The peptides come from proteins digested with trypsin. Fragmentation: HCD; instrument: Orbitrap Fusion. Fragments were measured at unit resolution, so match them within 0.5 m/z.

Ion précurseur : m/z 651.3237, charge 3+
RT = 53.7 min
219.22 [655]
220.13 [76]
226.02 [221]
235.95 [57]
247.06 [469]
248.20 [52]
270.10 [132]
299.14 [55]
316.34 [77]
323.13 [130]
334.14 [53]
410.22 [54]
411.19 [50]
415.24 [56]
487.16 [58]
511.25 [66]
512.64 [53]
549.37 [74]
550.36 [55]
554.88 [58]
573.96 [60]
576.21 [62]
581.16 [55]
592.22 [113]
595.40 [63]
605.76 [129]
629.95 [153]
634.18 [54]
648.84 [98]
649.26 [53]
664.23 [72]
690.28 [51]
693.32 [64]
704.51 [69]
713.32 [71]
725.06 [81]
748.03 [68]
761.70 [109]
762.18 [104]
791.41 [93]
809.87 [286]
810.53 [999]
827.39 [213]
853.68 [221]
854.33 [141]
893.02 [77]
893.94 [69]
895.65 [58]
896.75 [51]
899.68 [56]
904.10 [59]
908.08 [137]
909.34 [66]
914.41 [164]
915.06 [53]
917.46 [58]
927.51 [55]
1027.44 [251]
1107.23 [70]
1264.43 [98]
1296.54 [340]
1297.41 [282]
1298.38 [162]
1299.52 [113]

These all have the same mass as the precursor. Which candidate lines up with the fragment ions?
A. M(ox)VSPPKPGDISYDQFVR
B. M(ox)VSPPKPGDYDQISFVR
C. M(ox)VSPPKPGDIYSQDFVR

Option A: M(ox)VSPPKPGDISYDQFVR. Ion types: b and y; matched: 14 for A, 10 for B and 12 for C.

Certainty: confident, 99%
Ion assignments:
| m/z | ion |
|---|---|
| 549.37 | y4 |
| 664.23 | y5 |
| 827.39 | y6 |
| 914.41 | y7 |
| 1027.44 | y8 |
| 1296.54 | y11 |
| 648.84 | y11++ |
| 761.70 | y13++ |
| 809.87 | y14++ |
| 853.68 | y15++ |
| 247.06 | b2 |
| 334.14 | b3 |
| 693.32 | b13-H2O++ |
| 219.22 | a2 |
| 1297.41 | y11 isotope |